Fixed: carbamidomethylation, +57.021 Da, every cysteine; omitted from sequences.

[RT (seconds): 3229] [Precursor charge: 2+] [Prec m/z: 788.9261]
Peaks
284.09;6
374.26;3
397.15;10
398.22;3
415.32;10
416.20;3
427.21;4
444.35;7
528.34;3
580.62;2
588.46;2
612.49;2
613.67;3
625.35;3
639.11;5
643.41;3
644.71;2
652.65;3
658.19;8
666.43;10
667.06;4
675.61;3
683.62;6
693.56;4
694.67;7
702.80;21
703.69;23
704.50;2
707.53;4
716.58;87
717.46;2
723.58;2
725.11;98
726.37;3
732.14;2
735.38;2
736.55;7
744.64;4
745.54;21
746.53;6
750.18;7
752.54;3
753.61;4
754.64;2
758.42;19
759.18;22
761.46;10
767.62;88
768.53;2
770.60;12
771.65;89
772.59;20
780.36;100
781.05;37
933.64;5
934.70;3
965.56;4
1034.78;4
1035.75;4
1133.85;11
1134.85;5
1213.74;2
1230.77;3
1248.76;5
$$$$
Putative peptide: (+43.01)-ERDVTYSAPLRVK (fair)
Observed mass: 1575.838 Da
Annotation: {"427.21": "b(3)-NH3", "444.35": "b(3)", "612.49": "y(5)", "666.43": "b(11) 2+ or y(6)-NH3", "683.62": "y(6)", "752.54": "y(7)-H2O", "753.61": "y(7)-NH3", "754.64": "y(7)-NH3 isotope", "770.60": "y(7)", "780.36": "prec-H2O 2+", "933.64": "y(8)", "934.70": "y(8) isotope", "965.56": "b(8)", "1034.78": "y(9)", "1133.85": "y(10)", "1134.85": "y(10) isotope", "1230.77": "y(11)-H2O", "1248.76": "y(11)"}

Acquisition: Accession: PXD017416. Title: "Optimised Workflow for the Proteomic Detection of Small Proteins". Origin (species): Bacillus subtilis subsp. subtilis str. 168. Cells sonicated; optional small-protein enrichment on 8.5 nm pore styrene-divinylbenzene resin; TCEP/iodoacetamide; digestion with trypsin, Lys-C or Arg-C (RapiGest in main experiment); C18 tips; nanoLC C18 20 cm; top20 CID on Orbitrap Elite or top10 HCD on Q Exactive. Recorded for this sample: strain: 168 trp+; material: cells; extract: Lys-C digest; method: LTQ Orbitrap Elite, CID. The proteins underwent trypsin digestion. Fragmentation: CID. Fragment tolerance: 0.5 m/z.